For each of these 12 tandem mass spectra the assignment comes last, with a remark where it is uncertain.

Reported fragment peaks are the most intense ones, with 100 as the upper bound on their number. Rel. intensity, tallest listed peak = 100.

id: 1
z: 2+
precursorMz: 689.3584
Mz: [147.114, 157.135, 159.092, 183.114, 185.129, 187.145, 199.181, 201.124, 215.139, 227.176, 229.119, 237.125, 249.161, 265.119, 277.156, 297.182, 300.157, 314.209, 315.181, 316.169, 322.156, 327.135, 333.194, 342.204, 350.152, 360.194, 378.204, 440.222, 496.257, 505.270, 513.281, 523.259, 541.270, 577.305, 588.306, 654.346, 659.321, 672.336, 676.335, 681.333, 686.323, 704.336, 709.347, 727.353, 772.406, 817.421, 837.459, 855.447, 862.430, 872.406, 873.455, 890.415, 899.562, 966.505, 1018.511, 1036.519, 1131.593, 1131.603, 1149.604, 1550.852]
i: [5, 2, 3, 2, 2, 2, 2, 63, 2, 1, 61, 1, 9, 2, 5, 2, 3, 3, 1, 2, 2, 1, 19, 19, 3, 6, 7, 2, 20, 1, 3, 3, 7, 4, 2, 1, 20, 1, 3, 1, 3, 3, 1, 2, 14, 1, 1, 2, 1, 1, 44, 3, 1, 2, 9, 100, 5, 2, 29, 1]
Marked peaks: 147.114 = y1; 159.092 = imm. W; 187.145 = int. TL-CO; 199.181 = int. LI-CO; 201.124 = a2; 215.139 = int. TL; 227.176 = int. LI; 229.119 = b2; 237.125 = int. YT-CO; 249.161 = int. IY-CO; 265.119 = int. YT; 277.156 = int. IY; 314.209 = a3; 315.181 = y2-H2O; 316.169 = y2-NH3; 322.156 = int. YW-CO; 327.135 = int. YY; 333.194 = y2; 342.204 = b3; 350.152 = int. YW; 360.194 = int. IYT-H2O; 378.204 = int. IYT; 440.222 = int. LYY; 496.257 = y3; 505.270 = b4; 541.270 = int. YTLY; 588.306 = b5-H2O; 659.321 = y4; 772.406 = y5; 855.447 = y6-H2O; 873.455 = y6; 1018.511 = y7-H2O; 1036.519 = y7; 1131.593 = y8-H2O; 1149.604 = y8
Possible peptides:
- DLIYTLYYWK, very high
Error: +0.4 ppm; Cleavages seen: 8 of 9

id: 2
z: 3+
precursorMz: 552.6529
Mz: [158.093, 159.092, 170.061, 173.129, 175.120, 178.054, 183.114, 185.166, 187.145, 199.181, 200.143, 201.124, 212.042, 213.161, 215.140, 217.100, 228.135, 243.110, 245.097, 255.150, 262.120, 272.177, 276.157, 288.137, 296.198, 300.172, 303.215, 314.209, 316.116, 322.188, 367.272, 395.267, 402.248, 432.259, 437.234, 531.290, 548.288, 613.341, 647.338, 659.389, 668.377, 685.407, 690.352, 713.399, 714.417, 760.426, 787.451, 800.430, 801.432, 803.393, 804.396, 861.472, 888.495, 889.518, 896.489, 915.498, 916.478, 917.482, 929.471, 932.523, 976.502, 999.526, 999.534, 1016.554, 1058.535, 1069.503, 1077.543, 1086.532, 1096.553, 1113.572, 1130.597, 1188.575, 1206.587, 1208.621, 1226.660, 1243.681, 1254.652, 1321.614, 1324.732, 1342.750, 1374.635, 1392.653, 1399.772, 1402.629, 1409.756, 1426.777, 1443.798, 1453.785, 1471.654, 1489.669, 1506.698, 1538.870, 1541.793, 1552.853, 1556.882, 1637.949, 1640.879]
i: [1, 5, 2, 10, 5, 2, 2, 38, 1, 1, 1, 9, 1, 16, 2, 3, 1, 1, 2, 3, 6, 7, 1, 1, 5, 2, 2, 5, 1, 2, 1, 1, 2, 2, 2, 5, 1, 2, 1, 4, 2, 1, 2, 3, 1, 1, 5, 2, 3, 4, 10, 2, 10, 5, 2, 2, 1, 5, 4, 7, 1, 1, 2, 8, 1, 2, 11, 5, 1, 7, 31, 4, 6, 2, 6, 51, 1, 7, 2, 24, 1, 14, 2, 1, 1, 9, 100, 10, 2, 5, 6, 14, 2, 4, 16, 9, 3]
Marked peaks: 158.093 = y1-NH3; 173.129 = int. TV-CO; 175.120 = y1; 183.114 = int. TV-H2O; 185.166 = a2; 187.145 = int. LT-CO; 201.124 = int. TV; 213.161 = b2; 215.140 = int. LT; 228.135 = int. IN; 243.110 = int. NQ; 296.198 = b3-H2O; 314.209 = b3; 395.267 = b4-H2O; 402.248 = y3; 531.290 = y4; 613.341 = y10-H2O²⁺; 659.389 = y5; 713.399 = y12-H2O²⁺; 787.451 = y6; 888.495 = y7; 999.526 = y8-NH3; 1016.554 = y8; 1113.572 = y9-NH3; 1130.597 = y9; 1226.660 = y10-NH3; 1243.681 = y10; 1324.732 = y11-H2O; 1342.750 = y11; 1426.777 = y12-NH3; 1443.798 = y12; 1538.870 = y13-H2O; 1556.882 = y13
Possible peptides:
- VLTVINQTQKENLR, very high
Error: +0.2 ppm; Cleavages seen: 12 of 13

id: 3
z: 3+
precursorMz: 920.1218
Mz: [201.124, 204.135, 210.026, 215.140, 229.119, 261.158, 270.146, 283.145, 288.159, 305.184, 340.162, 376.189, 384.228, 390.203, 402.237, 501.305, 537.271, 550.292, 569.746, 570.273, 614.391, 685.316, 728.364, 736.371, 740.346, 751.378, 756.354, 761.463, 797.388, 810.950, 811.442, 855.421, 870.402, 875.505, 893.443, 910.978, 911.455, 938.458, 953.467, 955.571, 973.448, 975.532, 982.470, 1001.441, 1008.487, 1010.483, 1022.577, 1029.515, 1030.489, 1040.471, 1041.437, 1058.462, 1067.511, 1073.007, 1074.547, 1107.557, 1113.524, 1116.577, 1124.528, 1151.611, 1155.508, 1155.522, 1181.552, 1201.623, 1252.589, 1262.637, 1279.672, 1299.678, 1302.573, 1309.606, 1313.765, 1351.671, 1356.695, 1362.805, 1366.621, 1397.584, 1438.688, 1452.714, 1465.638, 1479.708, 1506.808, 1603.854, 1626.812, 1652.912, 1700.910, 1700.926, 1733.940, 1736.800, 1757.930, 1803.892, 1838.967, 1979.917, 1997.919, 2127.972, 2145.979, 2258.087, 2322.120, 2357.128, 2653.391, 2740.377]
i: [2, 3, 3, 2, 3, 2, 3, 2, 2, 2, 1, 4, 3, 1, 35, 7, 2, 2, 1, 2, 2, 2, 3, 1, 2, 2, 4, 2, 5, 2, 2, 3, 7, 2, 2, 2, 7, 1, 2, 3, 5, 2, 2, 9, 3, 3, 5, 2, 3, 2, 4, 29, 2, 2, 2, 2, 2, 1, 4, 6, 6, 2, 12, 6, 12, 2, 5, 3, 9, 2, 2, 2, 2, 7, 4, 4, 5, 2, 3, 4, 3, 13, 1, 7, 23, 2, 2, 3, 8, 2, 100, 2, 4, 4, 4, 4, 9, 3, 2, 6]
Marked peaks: 204.135 = y2; 288.159 = y3-NH3; 305.184 = y3; 384.228 = y4-H2O; 402.237 = y4; 501.305 = y5; 569.746 = b11-NH3²⁺; 570.273 = b6; 614.391 = y6; 728.364 = a7; 740.346 = b15²⁺; 756.354 = b7; 761.463 = y7; 870.402 = b8; 875.505 = y8; 973.448 = a9; 1001.441 = b9; 1022.577 = y9; 1040.471 = b10-H2O; 1041.437 = b10-NH3; 1058.462 = b10; 1073.007 = b20²⁺; 1151.611 = y10; 1155.508 = b11; 1252.589 = b12; 1262.637 = y11-NH3; 1279.672 = y11; 1309.606 = b13; 1366.621 = b14; 1479.708 = b15; 1506.808 = y14; 1603.854 = y15; 1700.910 = y16; 1736.800 = b17; 1757.930 = y17; 1979.917 = b19-H2O; 1997.919 = b19; 2127.972 = b20-NH3; 2258.087 = b21; 2357.128 = b22
Possible peptides:
- GRGQGNWNMGPPGGLQEFNFIVPTGK, very high
Error: -0.4 ppm; Cleavages seen: 19 of 25

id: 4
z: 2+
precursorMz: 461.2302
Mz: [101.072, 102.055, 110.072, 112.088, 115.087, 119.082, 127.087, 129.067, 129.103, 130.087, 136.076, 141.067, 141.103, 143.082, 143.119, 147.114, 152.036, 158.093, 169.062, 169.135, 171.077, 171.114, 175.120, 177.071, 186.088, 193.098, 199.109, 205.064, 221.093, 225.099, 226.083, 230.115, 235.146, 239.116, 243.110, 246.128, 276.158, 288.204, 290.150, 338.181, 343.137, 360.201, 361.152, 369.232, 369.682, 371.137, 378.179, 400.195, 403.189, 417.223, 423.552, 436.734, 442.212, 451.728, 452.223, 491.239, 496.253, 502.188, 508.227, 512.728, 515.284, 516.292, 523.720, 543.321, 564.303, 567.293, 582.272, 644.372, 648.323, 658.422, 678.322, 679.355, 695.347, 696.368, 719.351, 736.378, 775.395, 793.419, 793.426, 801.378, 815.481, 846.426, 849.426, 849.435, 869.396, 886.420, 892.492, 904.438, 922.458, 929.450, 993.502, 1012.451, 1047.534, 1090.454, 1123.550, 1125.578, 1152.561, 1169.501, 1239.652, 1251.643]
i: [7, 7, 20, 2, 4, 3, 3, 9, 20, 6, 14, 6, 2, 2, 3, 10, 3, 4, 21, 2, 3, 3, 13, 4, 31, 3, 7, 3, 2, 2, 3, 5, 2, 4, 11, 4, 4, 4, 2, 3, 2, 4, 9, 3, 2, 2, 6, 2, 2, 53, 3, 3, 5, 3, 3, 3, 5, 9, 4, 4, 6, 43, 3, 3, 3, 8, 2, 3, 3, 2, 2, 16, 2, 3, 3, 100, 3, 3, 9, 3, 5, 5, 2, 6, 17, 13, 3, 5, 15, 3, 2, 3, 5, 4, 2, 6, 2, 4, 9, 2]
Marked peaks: 101.072 = imm. Q; 112.088 = imm. R-NH3; 136.076 = imm. Y; 158.093 = a2; 169.062 = b2-NH3; 175.120 = y1; 186.088 = b2; 193.098 = int. GY-CO; 221.093 = int. GY; 225.099 = b3-H2O; 226.083 = b3-NH3; 243.110 = b3; 360.201 = y3; 400.195 = y4-NH3; 417.223 = y4; 452.223 = parent-H2O²⁺; 516.292 = y5; 679.355 = y6; 719.351 = y7-NH3; 736.378 = y7
Possible peptides:
- GQGYVGGQR, very high
Error: -0.6 ppm; Cleavages seen: 6 of 8

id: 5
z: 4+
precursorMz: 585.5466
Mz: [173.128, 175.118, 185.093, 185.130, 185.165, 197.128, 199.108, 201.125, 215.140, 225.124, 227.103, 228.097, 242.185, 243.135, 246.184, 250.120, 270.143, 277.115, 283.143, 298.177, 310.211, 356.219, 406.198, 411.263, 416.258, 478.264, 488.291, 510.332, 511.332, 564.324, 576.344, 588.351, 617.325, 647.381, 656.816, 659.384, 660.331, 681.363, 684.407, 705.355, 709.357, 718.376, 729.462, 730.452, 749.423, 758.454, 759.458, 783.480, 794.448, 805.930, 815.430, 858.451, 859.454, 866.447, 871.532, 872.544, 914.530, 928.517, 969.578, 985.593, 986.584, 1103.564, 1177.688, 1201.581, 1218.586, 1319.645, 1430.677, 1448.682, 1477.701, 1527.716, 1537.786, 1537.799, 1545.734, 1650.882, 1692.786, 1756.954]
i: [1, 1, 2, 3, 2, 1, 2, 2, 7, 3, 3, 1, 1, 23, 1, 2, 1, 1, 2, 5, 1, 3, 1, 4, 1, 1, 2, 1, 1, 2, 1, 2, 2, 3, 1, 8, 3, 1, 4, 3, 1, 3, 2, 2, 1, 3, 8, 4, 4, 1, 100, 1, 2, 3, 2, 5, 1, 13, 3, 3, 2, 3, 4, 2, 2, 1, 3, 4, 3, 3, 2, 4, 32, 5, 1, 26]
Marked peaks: 242.185 = b2; 246.184 = y2; 647.381 = b5; 660.331 = y11²⁺; 730.452 = y6; 794.448 = b6; 1103.564 = y9; 1201.581 = y10-NH3; 1218.586 = y10; 1319.645 = y11; 1430.677 = y12-H2O; 1448.682 = y12; 1527.716 = y13-H2O; 1545.734 = y13; 1692.786 = y14
Possible peptides:
- IKIYEFPETDDEEENKLVK, very high
Error: -0.3 ppm; Cleavages seen: 9 of 18

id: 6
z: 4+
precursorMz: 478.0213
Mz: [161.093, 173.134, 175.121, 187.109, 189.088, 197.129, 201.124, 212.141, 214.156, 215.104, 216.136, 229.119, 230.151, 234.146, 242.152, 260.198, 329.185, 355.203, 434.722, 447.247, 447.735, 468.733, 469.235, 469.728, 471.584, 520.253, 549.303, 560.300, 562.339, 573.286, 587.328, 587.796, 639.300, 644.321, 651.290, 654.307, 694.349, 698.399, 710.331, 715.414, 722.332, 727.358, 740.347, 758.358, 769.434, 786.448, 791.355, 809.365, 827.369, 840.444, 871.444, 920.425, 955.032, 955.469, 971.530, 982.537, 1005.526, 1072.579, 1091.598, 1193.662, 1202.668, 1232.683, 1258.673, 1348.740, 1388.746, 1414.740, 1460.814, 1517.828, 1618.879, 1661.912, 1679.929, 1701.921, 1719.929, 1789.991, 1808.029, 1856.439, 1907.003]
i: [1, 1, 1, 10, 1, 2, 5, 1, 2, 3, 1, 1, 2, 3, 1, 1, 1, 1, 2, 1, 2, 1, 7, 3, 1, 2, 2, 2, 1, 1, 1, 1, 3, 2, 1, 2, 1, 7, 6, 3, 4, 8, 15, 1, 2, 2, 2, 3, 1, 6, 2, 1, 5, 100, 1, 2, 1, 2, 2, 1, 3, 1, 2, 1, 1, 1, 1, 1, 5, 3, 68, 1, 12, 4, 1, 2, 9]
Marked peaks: 175.121 = y1; 212.141 = b2-H2O; 230.151 = b2; 698.399 = y6; 769.434 = y7; 971.530 = y9; 1072.579 = y10; 1193.662 = b12-H2O; 1348.740 = b13; 1661.912 = y16-H2O; 1679.929 = y16; 1808.029 = y17
Possible peptides:
- TKPRPSAVTTTAHLATTR, very high
Error: +1.0 ppm; Cleavages seen: 8 of 17

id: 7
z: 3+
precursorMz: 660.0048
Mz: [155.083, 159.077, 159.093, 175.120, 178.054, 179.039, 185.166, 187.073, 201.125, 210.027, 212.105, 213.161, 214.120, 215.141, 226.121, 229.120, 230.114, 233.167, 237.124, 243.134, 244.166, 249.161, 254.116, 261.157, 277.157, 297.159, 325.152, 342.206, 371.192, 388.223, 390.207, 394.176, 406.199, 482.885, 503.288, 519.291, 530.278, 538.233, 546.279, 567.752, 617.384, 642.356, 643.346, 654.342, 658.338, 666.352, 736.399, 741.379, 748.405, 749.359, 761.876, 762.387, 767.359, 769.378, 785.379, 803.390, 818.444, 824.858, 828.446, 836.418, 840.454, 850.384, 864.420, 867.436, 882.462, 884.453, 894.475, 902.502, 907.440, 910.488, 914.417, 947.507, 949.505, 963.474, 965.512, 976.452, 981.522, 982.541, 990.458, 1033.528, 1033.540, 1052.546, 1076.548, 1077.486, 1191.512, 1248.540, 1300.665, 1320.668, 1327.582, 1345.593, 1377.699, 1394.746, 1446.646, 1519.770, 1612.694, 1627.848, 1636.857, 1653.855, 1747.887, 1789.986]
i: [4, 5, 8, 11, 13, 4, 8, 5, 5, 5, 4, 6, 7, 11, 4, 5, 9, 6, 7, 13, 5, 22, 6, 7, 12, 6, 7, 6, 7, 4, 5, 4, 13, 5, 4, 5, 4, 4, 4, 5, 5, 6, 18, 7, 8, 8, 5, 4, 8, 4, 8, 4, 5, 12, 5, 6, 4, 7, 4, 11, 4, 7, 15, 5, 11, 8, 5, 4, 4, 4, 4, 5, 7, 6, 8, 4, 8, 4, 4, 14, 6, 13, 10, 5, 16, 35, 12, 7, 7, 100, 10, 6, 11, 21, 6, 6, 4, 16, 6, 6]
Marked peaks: 155.083 = a2; 226.121 = a3; 244.166 = y2; 254.116 = b3; 297.159 = a4; 325.152 = b4; 394.176 = b5-H2O; 503.288 = y5; 654.342 = parent-NH3³⁺; 748.405 = y15²⁺; 818.444 = y17-H2O²⁺; 907.440 = b20-H2O²⁺; 910.488 = y9; 981.522 = y10; 1052.546 = y11; 1377.699 = y14-NH3; 1394.746 = y14; 1636.857 = y17-NH3; 1653.855 = y17
Possible peptides:
- [Gln->pyro-Glu]-QAAASATQTIAAAQHAASTPK, high
Error: +0.5 ppm; Cleavages seen: 9 of 20

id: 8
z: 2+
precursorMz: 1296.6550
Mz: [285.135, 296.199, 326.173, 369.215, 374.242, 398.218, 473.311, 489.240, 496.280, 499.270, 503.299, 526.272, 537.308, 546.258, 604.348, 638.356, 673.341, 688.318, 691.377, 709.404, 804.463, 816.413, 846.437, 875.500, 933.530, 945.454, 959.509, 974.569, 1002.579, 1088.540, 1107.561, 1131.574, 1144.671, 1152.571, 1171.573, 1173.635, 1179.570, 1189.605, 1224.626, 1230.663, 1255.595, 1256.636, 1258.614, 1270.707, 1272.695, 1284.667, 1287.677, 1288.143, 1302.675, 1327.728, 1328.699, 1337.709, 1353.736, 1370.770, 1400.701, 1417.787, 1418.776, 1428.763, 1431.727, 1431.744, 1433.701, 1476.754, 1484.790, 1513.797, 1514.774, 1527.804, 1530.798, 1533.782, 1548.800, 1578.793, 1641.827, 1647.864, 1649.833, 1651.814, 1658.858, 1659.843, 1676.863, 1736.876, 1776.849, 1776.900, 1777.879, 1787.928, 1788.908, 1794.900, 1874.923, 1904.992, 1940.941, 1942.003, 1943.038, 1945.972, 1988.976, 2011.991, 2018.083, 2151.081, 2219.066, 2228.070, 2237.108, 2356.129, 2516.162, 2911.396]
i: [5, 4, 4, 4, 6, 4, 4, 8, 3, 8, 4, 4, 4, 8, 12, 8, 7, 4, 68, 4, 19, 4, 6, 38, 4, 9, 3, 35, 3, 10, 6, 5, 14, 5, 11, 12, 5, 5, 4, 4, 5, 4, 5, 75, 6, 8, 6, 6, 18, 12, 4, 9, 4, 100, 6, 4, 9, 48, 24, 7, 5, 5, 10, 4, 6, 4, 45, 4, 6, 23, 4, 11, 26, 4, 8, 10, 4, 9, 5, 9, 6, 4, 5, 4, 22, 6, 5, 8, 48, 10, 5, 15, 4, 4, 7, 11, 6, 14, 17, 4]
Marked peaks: 374.242 = y3; 473.311 = y4; 604.348 = y5; 688.318 = b6; 816.413 = b7; 945.454 = b8; 1002.579 = y9; 1255.595 = b10; 1288.143 = parent-NH3²⁺; 1337.709 = y12; 1484.790 = y13; 1647.864 = y14; 1776.900 = y15; 1904.992 = y16; 1988.976 = b17; 2018.083 = y17; 2219.066 = b19
Possible peptides:
- TTEQDLKEYFSTFGEVLMVQVK, high
Error: +4.8 ppm; Cleavages seen: 10 of 21

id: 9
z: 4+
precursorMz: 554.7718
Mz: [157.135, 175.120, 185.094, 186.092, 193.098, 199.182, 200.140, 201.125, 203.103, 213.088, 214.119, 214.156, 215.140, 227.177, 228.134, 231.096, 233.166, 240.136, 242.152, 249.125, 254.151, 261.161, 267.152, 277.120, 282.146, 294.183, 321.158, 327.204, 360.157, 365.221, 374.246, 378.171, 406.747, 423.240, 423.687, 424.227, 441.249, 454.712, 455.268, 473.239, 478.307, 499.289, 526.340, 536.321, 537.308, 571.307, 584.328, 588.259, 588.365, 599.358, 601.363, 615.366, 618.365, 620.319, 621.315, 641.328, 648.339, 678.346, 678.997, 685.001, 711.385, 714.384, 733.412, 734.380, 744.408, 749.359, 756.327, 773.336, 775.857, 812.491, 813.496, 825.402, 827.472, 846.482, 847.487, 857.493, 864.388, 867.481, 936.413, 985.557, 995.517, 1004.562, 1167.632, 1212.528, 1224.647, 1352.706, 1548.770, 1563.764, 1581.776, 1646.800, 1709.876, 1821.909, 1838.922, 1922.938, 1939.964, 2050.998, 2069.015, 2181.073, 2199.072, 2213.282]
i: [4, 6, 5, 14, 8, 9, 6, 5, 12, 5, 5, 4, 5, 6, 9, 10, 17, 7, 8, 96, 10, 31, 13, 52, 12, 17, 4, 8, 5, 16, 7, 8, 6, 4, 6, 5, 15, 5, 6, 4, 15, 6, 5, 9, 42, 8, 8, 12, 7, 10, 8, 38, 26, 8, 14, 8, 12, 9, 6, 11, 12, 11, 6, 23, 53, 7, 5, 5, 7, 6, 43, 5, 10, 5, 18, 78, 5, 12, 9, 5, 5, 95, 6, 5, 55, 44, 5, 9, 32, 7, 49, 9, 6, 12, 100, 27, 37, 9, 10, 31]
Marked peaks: 214.156 = int. LQ-CO; 215.140 = int. TL; 233.166 = int. FL-CO; 242.152 = int. LQ; 249.125 = a2; 261.161 = int. FL; 277.120 = b2; 360.157 = b3-H2O; 378.171 = b3; 424.227 = int. YFL; 473.239 = b4-H2O; 584.328 = y10²⁺; 641.328 = y11²⁺; 734.380 = y13²⁺; 744.408 = y7; 857.493 = y8; 1004.562 = y9; 1167.632 = y10; 1212.528 = b10; 1352.706 = y12; 1821.909 = y16-NH3; 1838.922 = y16; 1922.938 = y17-NH3; 1939.964 = y17; 2050.998 = y18-H2O; 2069.015 = y18
Possible peptides:
- FETLEEDANYFLQMIGAPK, high
Error: +3.3 ppm; Cleavages seen: 10 of 18
Further peaks fit a co-eluting peptide: FETEKNNGAGYFLEHLAFK/4 at m/z 554.53, with 294.183 = y2; 365.221 = y3; 478.307 = y4; 615.366 = y5; 1224.647 = y10

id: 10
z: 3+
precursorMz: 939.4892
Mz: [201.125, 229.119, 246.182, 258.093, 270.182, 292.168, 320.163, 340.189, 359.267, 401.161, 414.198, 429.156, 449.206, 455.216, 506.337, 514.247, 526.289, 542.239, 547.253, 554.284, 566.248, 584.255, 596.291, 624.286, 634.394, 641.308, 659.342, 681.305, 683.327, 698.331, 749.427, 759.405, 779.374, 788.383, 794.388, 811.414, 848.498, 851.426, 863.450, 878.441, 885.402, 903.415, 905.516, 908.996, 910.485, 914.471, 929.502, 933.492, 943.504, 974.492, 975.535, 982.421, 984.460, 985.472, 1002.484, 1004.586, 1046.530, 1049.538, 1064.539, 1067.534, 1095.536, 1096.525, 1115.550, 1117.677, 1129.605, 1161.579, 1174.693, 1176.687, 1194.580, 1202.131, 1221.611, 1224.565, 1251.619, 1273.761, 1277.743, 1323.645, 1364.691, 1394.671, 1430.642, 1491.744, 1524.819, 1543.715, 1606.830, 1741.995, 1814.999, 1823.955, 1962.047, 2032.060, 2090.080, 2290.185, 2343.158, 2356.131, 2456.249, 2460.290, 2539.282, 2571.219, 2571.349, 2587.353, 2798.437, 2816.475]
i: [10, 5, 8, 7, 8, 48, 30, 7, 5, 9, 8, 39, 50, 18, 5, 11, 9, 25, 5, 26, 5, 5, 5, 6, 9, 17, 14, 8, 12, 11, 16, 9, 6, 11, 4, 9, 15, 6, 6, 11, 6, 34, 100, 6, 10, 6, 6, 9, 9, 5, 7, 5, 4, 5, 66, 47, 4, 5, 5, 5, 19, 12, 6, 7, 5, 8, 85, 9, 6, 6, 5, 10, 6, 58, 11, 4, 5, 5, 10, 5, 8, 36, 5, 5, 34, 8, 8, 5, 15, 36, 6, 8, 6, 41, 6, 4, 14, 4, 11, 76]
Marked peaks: 201.125 = a2; 229.119 = b2; 414.198 = b4; 811.414 = y14-H2O²⁺; 863.450 = y23³⁺; 933.492 = parent-H2O³⁺; 1046.530 = b10-H2O; 1064.539 = b10; 1202.131 = y21²⁺; 1524.819 = y13; 1823.955 = y16; 2090.080 = y18; 2290.185 = y20; 2343.158 = b21; 2456.249 = b22; 2460.290 = y22; 2539.282 = b23-H2O; 2571.349 = y23-NH3; 2816.475 = parent
Possible peptides:
- DLQGLTVEHAIDSFREGETMILTLK, high
Error: +1.1 ppm; Cleavages seen: 10 of 24

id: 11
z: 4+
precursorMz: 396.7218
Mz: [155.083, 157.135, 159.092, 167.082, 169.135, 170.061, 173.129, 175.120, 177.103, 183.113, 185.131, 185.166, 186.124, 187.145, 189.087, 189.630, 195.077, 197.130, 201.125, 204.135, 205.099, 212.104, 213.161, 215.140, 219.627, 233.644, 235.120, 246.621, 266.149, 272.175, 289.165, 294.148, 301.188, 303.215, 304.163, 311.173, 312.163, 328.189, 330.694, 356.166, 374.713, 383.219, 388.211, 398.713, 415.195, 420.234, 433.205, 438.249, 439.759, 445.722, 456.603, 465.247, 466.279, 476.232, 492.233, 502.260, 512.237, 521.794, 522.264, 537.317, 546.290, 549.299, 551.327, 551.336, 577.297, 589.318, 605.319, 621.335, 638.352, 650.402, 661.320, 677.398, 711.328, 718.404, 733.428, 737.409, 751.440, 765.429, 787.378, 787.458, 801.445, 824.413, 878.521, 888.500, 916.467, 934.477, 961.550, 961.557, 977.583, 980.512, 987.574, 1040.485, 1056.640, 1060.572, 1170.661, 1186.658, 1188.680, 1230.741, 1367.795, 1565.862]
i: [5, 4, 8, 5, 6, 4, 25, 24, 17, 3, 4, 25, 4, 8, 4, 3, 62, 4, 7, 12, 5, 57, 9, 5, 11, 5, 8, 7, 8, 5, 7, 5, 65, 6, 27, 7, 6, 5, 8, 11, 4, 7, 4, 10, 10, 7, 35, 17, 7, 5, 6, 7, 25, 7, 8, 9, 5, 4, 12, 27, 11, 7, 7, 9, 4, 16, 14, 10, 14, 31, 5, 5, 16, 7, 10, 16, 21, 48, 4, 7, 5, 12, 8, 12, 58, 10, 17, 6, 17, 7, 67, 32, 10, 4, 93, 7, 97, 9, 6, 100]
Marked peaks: 175.120 = y1; 189.087 = a2; 233.644 = y3²⁺; 246.621 = b4-H2O²⁺; 303.215 = y2; 328.189 = int. VDI; 383.219 = y6²⁺; 456.603 = y11³⁺; 466.279 = y3; 492.233 = b4-H2O; 537.317 = y4; 605.319 = b5-H2O; 650.402 = y5; 765.429 = y6; 801.445 = b7-H2O; 916.467 = b8-H2O; 934.477 = b8; 961.550 = y8; 1230.741 = y10; 1367.795 = y11
Possible peptides:
- ESHRLPVDIAYKR, very high
Error: +0.1 ppm; Cleavages seen: 9 of 12

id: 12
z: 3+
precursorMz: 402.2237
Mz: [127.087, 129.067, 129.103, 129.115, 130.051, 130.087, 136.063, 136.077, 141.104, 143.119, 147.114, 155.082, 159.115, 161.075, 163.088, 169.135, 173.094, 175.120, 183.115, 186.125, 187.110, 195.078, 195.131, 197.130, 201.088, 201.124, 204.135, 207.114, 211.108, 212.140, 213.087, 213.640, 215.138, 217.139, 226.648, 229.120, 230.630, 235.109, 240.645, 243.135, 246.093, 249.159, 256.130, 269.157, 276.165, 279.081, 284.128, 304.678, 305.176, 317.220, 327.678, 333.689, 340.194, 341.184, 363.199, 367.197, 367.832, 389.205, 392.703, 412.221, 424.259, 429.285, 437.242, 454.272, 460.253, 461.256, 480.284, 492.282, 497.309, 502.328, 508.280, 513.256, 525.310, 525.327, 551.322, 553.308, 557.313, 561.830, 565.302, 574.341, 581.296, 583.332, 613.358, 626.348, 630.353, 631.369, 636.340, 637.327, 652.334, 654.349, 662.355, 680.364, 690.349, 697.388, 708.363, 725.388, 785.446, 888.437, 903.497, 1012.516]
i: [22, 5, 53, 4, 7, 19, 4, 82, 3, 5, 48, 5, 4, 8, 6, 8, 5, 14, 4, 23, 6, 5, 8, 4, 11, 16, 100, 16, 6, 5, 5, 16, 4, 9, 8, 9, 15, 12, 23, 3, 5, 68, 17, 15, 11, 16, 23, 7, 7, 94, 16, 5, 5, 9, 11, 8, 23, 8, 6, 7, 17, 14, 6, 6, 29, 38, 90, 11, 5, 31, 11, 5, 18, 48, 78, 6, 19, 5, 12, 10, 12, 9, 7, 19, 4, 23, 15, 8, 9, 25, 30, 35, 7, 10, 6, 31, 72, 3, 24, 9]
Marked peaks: 129.103 = y1-H2O; 130.087 = y1-NH3; 136.077 = imm. Y; 147.114 = y1; 276.165 = b5²⁺; 327.678 = y5²⁺; 363.199 = y6²⁺; 480.284 = b4; 508.280 = y4-NH3; 525.310 = y4; 551.322 = b5; 636.340 = y5-H2O; 637.327 = y5-NH3; 654.349 = y5; 662.355 = b6-H2O; 680.364 = b6; 708.363 = y6-NH3; 725.388 = y6
Possible peptides:
- KIHTAEKSYK, moderate

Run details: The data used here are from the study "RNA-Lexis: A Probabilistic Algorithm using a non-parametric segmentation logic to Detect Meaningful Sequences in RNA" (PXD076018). Species: Homo sapiens. RNA pull-down; on-bead reduction (DTT), alkylation (iodoacetamide) in urea, trypsin digestion overnight; Evosep One 30 samples/day (44 min) on 15 cm C18 column; Orbitrap Exploris 480, positive mode, top-20 HCD data-dependent acquisition. The peptides come from proteins digested with trypsin. Acquired on Orbitrap Exploris 480. Multiply charged fragments may be listed at their singly charged m/z, since the data were charge-deconvoluted.